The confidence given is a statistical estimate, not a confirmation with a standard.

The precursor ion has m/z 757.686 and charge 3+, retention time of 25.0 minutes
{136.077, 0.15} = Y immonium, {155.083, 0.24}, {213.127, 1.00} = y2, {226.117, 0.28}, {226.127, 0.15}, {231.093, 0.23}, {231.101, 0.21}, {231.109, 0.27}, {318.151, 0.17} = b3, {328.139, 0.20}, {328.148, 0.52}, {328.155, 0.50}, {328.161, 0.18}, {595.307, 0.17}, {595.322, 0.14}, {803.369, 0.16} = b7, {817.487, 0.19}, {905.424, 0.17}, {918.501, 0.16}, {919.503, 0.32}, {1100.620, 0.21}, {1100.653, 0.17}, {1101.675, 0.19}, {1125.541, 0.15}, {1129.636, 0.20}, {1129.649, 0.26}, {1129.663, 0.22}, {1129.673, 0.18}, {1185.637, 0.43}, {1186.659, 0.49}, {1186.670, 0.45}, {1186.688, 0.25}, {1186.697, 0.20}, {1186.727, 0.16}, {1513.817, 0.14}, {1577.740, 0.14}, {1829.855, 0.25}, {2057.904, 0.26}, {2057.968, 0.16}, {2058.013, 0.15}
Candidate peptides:
1. YPGYPQPGYGHPAGYPQPMPP | uncertain
Observed mass: 2270.036 Da

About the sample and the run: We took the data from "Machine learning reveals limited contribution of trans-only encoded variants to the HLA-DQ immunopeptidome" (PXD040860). The sample was taken from Homo sapiens. HLA-DQ affinity purification with SPVL3 antibody from cell pellets, acid elution, offline C18 RP-HPLC fractionation at pH 2 (2-min fractions), with iRT peptides added; nanoLC C18 gradient, TripleTOF 5600, positive mode IDA with CID. Protease digestion: not performed. Instrument | TripleTOF 5600.